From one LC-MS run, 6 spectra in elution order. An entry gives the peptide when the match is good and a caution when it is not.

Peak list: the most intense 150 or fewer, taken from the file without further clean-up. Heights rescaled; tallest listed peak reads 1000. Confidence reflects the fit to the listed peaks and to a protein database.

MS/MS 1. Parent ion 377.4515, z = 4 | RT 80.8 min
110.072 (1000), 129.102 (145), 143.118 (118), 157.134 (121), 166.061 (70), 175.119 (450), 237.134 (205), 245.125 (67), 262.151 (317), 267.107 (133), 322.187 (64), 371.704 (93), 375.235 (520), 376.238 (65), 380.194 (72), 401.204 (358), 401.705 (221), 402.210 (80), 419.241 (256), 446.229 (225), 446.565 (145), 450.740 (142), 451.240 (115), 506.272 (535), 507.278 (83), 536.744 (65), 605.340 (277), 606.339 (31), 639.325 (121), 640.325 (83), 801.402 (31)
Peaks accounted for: 175.119 (y1 +R), 322.187 (y2 +F), 419.241 (y3 +P), 506.272 (y4 +S), 605.340 (y5 +V), 371.704 (y6 2+ +H), 446.229 (y11 3+), 245.125 (y4-NH3 2+), 143.118 (a2), 237.134 (VH internal), 267.107 (HE internal), 110.072 (imm. H), 446.565 (y11 3+ 13C), 507.278 (y4 13C), 606.339 (y5 13C)
Call: AVHEQSLHVSPFR
Conf.: 0.98
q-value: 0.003; Order not fixed by the main ion series: A1-V2, H3-L7

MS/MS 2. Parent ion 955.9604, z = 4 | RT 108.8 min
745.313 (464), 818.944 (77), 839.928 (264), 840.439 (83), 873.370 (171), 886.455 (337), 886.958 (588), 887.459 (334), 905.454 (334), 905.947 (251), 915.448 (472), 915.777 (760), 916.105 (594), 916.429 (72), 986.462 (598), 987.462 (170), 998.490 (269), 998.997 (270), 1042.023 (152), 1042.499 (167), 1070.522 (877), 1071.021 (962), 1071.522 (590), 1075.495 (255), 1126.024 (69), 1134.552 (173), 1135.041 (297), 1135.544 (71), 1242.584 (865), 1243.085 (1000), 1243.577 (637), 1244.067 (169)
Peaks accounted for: no ion series assigned
Call: no confident match

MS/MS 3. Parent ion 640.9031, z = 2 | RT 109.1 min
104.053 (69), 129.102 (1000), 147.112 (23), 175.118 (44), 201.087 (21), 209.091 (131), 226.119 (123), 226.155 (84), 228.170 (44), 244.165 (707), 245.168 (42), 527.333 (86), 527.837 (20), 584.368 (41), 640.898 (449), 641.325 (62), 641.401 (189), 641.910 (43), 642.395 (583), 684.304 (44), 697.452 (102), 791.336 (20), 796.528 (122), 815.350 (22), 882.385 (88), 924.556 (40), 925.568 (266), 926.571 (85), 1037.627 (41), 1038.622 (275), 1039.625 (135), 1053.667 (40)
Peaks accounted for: 147.112 (y1 +K), 244.165 (y2 +P), 584.368 (y6), 697.452 (y7 +I), 796.528 (y8 +V), 925.568 (y9 +E), 1053.667 (y10 +K), 527.333 (y10 2+), 924.556 (b10), 1037.627 (b11 +L), 129.102 (y1-H2O), 226.155 (y2-H2O), 640.898 (parent 2+), 228.170 (VK internal), 245.168 (y2 13C), 527.837 (y10 2+ 13C), 641.401 (parent 2+ 13C), 926.571 (y9 13C)
Call: GAVKEVIVAGLPK
Conf.: 0.98
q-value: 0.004; Order not fixed by the main ion series: G1-V3, V8-G10

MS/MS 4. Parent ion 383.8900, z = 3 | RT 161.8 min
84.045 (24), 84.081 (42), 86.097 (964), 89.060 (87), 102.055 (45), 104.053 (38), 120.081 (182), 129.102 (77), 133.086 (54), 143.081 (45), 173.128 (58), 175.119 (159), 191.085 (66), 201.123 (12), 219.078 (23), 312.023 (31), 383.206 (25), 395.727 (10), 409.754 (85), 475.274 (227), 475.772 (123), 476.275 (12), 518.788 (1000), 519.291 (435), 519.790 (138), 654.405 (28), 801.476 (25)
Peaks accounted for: 175.119 (y1 +R), 409.754 (y6 2+), 475.274 (y7 2+ +M), 518.788 (y8 2+ +S), 201.123 (b2 +IS), 654.405 (y5-NH3), 801.476 (y6-NH3), 173.128 (a2), 191.085 (SM-CO internal), 219.078 (SM internal), 86.097 (imm. L/I), 104.053 (imm. M), 120.081 (imm. F), 475.772 (y7 2+ 13C), 476.275 (y7 2+ 13C2), 519.291 (y8 2+ 13C), 519.790 (y8 2+ 13C2)
Call: ISMFNLLRR
Conf.: 0.90
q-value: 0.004; Order not fixed by the main ion series: F4-R8

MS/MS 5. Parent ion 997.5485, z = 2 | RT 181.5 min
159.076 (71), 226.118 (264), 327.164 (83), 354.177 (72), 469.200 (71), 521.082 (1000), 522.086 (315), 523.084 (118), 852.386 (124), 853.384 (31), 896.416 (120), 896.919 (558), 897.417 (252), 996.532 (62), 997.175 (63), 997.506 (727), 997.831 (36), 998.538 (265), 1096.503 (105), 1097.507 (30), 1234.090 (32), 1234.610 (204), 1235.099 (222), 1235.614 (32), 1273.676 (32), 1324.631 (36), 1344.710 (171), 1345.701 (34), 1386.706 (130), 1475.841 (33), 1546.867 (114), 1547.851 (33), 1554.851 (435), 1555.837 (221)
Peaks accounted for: 1273.676 (y12), 1344.710 (y13 +A), 1554.851 (y15 +PL), 1475.841 (b14), 1546.867 (b15 +A), 226.118 (GPA internal), 327.164 (TGPA internal)
Call: LTGPAPLALERQDLASASAL
Conf.: 0.90
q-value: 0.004; Order not fixed by the main ion series: L1-A5, P6-L7, L9-L14, S16-L20

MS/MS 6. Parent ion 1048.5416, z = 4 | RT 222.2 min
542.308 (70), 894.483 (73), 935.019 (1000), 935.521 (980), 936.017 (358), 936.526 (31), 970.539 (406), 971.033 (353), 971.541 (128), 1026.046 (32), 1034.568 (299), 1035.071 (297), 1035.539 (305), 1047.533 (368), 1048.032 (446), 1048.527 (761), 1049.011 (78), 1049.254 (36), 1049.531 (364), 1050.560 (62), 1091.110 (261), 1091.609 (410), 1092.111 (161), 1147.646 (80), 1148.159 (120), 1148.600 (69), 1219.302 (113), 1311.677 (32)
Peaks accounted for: 1050.560 (y10), 935.019 (y18 2+), 970.539 (y19 2+ +A), 1034.568 (y20 2+ +Q), 1091.110 (y21 2+ +L), 1147.646 (y22 2+ +L), 894.483 (b8), 1026.046 (y20-NH3 2+), 935.521 (y18 2+ 13C), 936.017 (y18 2+ 13C2), 936.526 (y18 2+ 13C3), 971.033 (y19 2+ 13C), 971.541 (y19 2+ 13C2), 1035.071 (y20 2+ 13C), 1091.609 (y21 2+ 13C), 1092.111 (y21 2+ 13C2)
Call: AWPQLGQIDASDDDSGQLLLQAPGQAPLRVPVPPADDALR
Conf.: 0.60

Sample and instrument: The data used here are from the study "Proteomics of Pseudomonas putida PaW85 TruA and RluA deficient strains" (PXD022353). The sample was prepared from Pseudomonas putida KT2440. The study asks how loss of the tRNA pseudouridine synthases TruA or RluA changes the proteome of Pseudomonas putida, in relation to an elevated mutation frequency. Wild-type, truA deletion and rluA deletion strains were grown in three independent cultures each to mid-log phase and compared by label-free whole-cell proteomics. Recorded for this sample: strain: PaW85 (KT2440 isogenic); material: whole cells; genotype: wild type; medium: M9 glucose + casamino acids; time: mid-log phase. For digestion, trypsin was used. Measured on LTQ Orbitrap XL.